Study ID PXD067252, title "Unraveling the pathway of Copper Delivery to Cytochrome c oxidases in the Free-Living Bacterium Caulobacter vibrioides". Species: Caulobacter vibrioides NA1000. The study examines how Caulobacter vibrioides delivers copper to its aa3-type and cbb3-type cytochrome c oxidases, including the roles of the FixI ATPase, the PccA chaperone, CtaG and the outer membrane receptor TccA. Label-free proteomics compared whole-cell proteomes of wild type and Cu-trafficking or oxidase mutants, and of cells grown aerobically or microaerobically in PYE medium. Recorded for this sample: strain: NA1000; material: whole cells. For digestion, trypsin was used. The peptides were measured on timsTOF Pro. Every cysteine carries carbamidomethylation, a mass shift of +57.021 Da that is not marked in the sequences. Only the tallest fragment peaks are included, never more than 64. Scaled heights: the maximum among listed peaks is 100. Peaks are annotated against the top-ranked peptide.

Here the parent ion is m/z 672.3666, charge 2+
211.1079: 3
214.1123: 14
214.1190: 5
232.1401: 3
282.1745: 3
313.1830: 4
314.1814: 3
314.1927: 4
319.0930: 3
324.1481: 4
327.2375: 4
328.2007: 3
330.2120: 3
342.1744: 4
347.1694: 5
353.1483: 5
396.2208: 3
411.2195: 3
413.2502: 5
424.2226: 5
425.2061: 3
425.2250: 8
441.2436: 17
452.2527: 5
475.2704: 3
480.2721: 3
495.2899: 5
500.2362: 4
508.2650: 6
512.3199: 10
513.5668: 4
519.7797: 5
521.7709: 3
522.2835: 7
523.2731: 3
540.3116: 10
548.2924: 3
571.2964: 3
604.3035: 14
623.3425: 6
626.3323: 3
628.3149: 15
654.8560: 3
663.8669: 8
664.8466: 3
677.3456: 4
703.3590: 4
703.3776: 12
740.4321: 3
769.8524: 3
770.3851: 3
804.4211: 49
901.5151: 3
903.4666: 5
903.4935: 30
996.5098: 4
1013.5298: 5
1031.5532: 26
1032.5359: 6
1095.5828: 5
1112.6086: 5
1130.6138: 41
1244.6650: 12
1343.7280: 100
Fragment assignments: 214.12: b2, 232.14: y2, 313.18: b3, 347.17: y3, 413.25: a4, 424.22: b4-NH3, 441.24: b4, 452.25: y8²⁺, 475.27: y4, 512.32: a5, 540.31: b5, 548.29: b10-NH3²⁺, 604.30: y5, 623.34: b6-H2O, 663.87: precursor-NH3²⁺, 703.38: y6, 740.43: b7, 804.42: y7, 903.49: y8, 1013.53: y9-H2O, 1031.55: y9, 1095.58: b10-NH3, 1112.61: b10, 1130.61: y10, 1244.67: y11, 1343.73: precursor
Proposed sequence: VNVQVTVEKDGR
Confidence in the match: 99%
PTMs: none
Chemical formula: C56H98N18O20
Calculated monoisotopic mass: 1342.7205 Da
Error: -1.4 ppm
Measured neutral mass: 1342.719 Da